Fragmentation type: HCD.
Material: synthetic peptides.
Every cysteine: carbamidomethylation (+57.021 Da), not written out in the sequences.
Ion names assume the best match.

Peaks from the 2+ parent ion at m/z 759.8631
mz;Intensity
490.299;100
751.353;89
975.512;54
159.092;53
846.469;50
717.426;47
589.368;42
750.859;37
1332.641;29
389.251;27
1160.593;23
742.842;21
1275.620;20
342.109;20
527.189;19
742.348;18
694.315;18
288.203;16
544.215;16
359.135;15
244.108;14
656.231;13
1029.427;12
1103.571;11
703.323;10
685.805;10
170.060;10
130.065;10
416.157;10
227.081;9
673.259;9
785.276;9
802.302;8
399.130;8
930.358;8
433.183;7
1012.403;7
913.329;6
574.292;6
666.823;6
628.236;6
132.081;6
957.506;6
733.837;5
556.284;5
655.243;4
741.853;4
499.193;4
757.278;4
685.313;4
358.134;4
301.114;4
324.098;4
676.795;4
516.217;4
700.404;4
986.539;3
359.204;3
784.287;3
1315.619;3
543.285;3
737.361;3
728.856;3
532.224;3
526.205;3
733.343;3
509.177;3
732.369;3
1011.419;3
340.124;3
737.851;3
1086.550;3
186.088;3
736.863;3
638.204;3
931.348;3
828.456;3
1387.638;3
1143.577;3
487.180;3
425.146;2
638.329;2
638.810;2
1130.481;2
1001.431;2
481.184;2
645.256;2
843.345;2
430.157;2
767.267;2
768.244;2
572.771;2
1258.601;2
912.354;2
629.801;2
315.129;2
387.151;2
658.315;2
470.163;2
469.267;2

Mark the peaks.
288.203: y2 +RL, 389.251: y3 +T, 490.299: y4 +T, 589.368: y5 +V, 717.426: y6 +Q, 846.469: y7 +E, 975.512: y8 +E, 1103.571: y9 +Q, 1160.593: y10 +G, 1275.620: y11 +D, 1332.641: y12 +G, 666.823: y12++, 244.108: b2 +WG, 359.135: b3 +D, 416.157: b4 +G, 544.215: b5 +Q, 673.259: b6 +E, 802.302: b7 +E, 930.358: b8 +Q, 1029.427: b9 +V, 1130.481: b10 +T, 694.315: b12++ +TR, 700.404: y6-NH3, 828.456: y7-H2O, 957.506: y8-H2O, 1086.550: y9-NH3, 543.285: y9-H2O++, 1258.601: y11-NH3, 629.801: y11-NH3++, 1315.619: y12-NH3, 658.315: y12-NH3++, 526.205: b5-H2O, 527.189: b5-NH3, 655.243: b6-H2O, 656.231: b6-NH3, 784.287: b7-H2O, 785.276: b7-NH3, 912.354: b8-H2O, 913.329: b8-NH3, 1011.419: b9-H2O, 1012.403: b9-NH3, 685.313: b12-H2O++, 685.805: b12-NH3++, 516.217: a5, 1001.431: a9, 750.859: prec-H2O++, 751.353: prec-NH3++, 186.088: internal GQ, 301.114: internal DGQ, 315.129: internal GQE, 358.134: internal GDGQ, 359.204: internal TTR, 387.151: internal QEE, 430.157: internal DGQE, 159.092: Imm-W

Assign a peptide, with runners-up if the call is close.
WGDGQEEQVTTRL (prob. 99%)

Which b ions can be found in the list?
b2, b3, b4, b5, b6, b7, b8, b9, b10 and b12.